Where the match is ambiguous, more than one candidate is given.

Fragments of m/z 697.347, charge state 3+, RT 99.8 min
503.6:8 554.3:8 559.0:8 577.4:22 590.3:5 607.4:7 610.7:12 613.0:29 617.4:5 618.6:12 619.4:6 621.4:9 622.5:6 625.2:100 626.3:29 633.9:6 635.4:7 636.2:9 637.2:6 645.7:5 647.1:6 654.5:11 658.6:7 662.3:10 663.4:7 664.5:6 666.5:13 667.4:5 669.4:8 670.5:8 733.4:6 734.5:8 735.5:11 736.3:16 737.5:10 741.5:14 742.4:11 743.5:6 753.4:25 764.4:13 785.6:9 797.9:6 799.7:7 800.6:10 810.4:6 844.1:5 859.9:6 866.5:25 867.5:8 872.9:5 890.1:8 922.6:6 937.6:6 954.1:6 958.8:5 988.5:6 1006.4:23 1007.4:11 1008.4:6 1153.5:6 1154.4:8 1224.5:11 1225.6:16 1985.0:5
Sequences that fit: {"VTTM(+15.99)DAELEFAIQPNTTGK(+8.01)": "good"}
Modifications: oxidation on M4 and a heavy SILAC label on K19 | Elemental formula: C83[13C]6H144N20[15N]2O33S | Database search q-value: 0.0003 | Order not fixed by the main ion series: V1-A6, E7-E9, P14-K19
Peaks accounted for: 625.2 y6, 753.4 y7, 866.5 y8, 937.6 y9, 635.4 b6, 1006.4 b9, 503.6 b9++, 1153.5 b10, 577.4 b10++, 1224.5 b11, 613.0 b11++, 669.4 b12++, 733.4 b13++, 988.5 b9-H2O, 736.3 y7-NH3 or a7, 764.4 b7 or y14++, 626.3 y6 isotope, 867.5 y8 isotope, 1007.4 b9 isotope

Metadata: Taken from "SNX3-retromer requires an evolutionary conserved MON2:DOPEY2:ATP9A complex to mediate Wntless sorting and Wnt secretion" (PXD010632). Organism(s): Homo sapiens. Conditions of this sample: strain: RPE-1; material: cell lysate; extract: GFP nanotrap immunoprecipitation; silac channels: GFP (light), GFP-SNX3 (medium), GFP-SNX12 (heavy). The protease here was trypsin. Which instrument and fragmentation? LTQ Orbitrap Velos and CID. Fragment masses are of low resolution, good to about 0.5 m/z.